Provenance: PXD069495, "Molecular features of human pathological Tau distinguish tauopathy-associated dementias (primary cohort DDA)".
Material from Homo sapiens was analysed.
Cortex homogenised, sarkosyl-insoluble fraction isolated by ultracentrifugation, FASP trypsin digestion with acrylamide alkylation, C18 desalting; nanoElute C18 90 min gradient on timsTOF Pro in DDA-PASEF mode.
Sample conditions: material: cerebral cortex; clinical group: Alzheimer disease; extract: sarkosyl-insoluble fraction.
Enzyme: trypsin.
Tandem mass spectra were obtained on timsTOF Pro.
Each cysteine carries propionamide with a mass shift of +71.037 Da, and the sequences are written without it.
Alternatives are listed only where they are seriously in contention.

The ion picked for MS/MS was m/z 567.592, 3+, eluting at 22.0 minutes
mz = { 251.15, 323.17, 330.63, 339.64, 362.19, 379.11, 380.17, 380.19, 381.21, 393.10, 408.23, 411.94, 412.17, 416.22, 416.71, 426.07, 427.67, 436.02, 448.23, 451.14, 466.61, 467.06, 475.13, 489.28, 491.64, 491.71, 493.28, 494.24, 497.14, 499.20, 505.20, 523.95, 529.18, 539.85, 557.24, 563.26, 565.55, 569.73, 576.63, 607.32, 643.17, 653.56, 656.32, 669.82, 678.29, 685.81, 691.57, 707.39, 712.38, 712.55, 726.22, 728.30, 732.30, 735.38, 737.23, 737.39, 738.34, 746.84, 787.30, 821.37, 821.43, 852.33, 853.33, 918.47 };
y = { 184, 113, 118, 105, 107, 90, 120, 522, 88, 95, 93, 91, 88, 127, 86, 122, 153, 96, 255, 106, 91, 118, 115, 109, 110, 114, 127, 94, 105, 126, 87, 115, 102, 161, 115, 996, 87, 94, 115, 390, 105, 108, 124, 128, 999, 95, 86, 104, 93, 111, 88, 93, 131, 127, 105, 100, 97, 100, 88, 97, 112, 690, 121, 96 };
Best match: LHEINQNCDDVCR (secure, 99%)
Modifications: only the fixed ones; Monoisotopic mass: 1699.7406 Da; Bonds covered: 9 of 12; From protein: Ras-related protein Rab-35 (RAB35, Q15286); Residues: 103-115; Protein's organism: Homo sapiens; Measured neutral mass: 1699.754 Da; Peptide ends: one end was not made by the enzyme
Fragment ions:
- 251.15: b2
- 339.64: y5++
- 362.19: b3-H2O
- 380.19: b3
- 448.23: y3
- 493.28: b4
- 563.26: y4
- 607.32: b5
- 678.29: y5
- 707.39: a6
- 735.38: b6
- 852.33: y6